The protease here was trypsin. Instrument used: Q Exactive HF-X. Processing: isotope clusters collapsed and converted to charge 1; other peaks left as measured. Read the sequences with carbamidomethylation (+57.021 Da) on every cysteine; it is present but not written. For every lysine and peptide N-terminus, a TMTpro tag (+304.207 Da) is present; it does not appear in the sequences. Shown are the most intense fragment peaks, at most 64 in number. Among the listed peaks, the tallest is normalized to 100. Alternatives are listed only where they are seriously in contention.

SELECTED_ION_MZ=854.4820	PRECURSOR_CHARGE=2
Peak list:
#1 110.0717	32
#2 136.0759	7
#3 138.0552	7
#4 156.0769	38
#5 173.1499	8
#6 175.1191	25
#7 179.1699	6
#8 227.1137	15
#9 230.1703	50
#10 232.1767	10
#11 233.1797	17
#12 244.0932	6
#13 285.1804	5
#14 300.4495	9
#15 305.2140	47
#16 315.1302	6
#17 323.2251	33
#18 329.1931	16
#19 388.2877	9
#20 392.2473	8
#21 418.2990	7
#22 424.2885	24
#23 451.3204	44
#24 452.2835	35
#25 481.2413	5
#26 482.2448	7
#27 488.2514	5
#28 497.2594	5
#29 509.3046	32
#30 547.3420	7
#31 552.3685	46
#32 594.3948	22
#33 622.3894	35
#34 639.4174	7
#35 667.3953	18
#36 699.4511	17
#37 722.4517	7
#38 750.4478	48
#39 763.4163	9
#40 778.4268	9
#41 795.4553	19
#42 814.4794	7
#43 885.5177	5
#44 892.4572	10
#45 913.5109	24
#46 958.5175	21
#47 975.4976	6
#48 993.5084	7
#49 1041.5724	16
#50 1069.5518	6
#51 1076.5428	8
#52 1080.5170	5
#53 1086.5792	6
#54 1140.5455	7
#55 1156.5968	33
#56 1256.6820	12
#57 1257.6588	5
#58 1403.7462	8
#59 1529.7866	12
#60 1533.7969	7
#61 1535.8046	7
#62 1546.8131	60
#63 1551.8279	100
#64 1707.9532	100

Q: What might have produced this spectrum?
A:
- FGLQYQDTK, probability 99%

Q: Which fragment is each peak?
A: 136.0759 = imm. Y, 305.2140 = whole tag, 424.2885 = a1, 451.3204 = y1, 452.2835 = b1, 509.3046 = b2, 552.3685 = y2, 594.3948 = a3, 622.3894 = b3, 667.3953 = y3, 722.4517 = a4, 750.4478 = b4, 778.4268 = y4-NH3, 795.4553 = y4, 885.5177 = a5, 913.5109 = b5, 958.5175 = y5, 1041.5724 = b6, 1069.5518 = y6-NH3, 1086.5792 = y6, 1156.5968 = b7, 1256.6820 = y8, 1707.9532 = precursor

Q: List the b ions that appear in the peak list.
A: b1, b2, b3, b4, b5, b6 and b7.

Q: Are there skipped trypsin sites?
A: No missed sites.

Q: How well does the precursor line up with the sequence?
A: The mass error is +0.3 ppm, as the calculated m/z is 854.4817.